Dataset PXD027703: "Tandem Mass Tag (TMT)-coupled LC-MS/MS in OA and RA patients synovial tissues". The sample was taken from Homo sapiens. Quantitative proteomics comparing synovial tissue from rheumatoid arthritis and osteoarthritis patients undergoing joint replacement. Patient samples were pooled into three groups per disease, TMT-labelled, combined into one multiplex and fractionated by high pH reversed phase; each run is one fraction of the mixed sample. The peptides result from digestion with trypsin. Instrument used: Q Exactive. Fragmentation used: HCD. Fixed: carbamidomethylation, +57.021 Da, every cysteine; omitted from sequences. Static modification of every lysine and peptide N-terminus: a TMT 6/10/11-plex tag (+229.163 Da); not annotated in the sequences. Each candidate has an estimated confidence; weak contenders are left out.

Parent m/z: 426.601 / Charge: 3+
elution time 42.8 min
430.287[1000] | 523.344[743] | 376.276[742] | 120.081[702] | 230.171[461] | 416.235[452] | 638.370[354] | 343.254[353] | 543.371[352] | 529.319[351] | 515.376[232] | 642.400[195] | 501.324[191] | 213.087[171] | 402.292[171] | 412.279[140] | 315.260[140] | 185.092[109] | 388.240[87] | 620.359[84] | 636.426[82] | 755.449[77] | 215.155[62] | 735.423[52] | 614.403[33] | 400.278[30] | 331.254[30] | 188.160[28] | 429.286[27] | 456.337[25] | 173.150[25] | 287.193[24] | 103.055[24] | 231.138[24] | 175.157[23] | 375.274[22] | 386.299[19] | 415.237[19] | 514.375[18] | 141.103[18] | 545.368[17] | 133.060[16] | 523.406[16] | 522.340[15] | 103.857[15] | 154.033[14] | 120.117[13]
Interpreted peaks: 120.081 (immonium F), 185.092 (PD-CO internal), 213.087 (PD internal), 230.171 (cleaved tag), 315.260 (a1), 343.254 (b1), 376.276 (y1), 402.292 (a2), 412.279 (b2-H2O), 430.287 (b2), 515.376 (a3), 523.344 (y2), 543.371 (b3), 620.359 (y3-H2O), 638.370 (y3), 735.423 (y4), 755.449 (b5)
Candidate sequences:
  LSLPDFK (almost certain)
Elemental formula: C55[13C]8H102N10[15N]2O15
Calculated mass: 1276.7797 Da
Share of listed intensity explained: 75%
Bonds covered: 6 of 6
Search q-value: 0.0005
Source protein: Apolipoprotein B-100 (APOB, P04114)
Position in protein: 3315-3321
Protein's organism: Homo sapiens